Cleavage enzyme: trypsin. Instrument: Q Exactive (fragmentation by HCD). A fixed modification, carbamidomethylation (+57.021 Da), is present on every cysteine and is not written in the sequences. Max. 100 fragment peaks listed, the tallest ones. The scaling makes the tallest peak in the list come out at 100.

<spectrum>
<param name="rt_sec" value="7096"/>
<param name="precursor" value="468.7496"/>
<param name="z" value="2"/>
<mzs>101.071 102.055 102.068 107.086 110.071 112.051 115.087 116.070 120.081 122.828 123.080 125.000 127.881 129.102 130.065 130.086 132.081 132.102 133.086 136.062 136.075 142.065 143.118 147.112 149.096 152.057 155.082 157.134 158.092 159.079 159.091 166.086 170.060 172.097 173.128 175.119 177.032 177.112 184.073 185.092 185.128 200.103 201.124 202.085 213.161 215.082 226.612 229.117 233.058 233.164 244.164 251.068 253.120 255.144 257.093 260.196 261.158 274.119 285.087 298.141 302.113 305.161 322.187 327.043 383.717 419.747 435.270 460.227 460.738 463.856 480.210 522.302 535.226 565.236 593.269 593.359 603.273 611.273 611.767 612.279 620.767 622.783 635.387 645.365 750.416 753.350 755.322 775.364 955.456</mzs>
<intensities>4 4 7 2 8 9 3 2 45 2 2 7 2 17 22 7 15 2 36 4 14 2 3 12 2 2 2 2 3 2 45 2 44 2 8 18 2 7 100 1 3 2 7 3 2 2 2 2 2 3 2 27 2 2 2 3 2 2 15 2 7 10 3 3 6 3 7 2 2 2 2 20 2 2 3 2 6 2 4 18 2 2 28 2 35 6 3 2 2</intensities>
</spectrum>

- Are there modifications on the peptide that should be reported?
  The answer is no.

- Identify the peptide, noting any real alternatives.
  1. WDLSLFR | firm, 99%

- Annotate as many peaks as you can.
  immonium F at 120.08; y1-NH3 at 158.09; immonium W at 159.09; y1 at 175.12; a2 at 274.12; b2 at 302.11; y2-NH3 at 305.16; y2 at 322.19; y3 at 435.27; y4 at 522.30; y5 at 635.39; y6 at 750.42

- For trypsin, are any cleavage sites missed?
  No missed cleavages.